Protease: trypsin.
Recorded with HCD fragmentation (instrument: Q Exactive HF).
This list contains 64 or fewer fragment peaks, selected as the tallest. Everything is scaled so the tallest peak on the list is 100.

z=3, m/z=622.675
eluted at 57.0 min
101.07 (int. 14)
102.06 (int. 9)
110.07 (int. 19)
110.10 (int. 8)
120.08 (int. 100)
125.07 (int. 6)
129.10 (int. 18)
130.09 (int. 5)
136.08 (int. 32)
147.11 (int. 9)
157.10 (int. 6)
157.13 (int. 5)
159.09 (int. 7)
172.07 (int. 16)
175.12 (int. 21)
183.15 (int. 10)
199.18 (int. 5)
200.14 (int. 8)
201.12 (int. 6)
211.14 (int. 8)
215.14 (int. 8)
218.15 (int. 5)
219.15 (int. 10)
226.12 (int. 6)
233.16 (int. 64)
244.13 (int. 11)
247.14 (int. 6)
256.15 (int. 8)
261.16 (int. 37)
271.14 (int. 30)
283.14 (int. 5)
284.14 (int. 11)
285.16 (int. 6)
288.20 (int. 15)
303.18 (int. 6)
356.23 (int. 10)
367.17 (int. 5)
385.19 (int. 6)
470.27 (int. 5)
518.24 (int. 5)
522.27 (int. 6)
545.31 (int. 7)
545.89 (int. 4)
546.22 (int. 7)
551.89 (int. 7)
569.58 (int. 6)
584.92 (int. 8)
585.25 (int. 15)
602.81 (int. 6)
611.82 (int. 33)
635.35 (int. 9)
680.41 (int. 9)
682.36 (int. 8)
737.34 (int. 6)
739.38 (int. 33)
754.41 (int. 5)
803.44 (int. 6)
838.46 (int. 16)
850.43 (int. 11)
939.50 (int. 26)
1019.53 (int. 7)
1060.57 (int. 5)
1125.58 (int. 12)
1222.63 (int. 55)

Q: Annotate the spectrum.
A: y(1) = 175.12 | y(2) = 288.20 | y(4) = 545.31 | y(5) = 682.36 | y(6) = 739.38 | y(7) = 838.46 | y(8) = 939.50 | y(9) = 1125.58 | y(10) = 1222.63 | y(10)++ = 611.82 | b(2) = 261.16 | y(10)-H2O++ = 602.81 | a(2) = 233.16 | internal VG-CO = 129.10 | internal VG = 157.10 | internal GN = 172.07 | internal LP-CO = 183.15 | internal TV = 201.12 | internal LP = 211.14 | internal FV-CO = 219.15 | internal FV = 247.14 | internal PW-CO = 256.15 | internal VGN = 271.14 | internal PW = 284.14 | internal GNL = 285.16 | internal PWT = 385.19 | immonium Q = 101.07 | immonium E = 102.06 | immonium H = 110.07 | immonium F = 120.08 | immonium W = 159.09

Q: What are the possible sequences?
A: IFVGNLPWTVGHQELR
Reliability: 0.99

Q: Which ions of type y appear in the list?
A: y1, y2, y4, y5, y6, y7, y8, y9 and y10.

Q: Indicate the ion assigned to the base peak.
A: Assignment for m/z 120.08: immonium F, i.e. the immonium ion of phenylalanine.